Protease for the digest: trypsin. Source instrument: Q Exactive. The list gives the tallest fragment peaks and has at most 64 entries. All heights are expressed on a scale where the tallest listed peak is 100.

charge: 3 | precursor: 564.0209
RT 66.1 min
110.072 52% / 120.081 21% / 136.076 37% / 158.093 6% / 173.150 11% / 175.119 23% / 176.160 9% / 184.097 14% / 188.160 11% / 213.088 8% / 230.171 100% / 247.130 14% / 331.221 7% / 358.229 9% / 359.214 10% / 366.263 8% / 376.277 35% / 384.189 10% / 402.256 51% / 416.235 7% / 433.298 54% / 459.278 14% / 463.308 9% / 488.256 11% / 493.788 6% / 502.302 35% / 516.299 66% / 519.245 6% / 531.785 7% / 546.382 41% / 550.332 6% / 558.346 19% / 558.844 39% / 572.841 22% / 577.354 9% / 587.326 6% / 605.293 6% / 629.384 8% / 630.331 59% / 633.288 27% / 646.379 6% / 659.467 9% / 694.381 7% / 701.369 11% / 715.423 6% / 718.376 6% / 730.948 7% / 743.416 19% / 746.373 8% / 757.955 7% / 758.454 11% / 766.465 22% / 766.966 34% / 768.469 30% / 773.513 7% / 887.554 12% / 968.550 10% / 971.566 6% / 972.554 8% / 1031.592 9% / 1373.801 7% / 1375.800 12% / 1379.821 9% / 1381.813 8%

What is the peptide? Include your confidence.
[TMT6plex]-TK[TMT6plex]DNNLLGK[TMT6plex]
Estimated confidence: very high

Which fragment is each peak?
ion	m/z
intact tag	230.171
b1	331.221
y1	376.277
b3^2+	402.256
y2	433.298
b4^2+	459.278
b5^2+	516.299
y3	546.382
precursor-NH3^3+	558.346
b6^2+	572.841
b7^2+	629.384
y4	659.467
y5	773.513
y6	887.554
b5	1031.592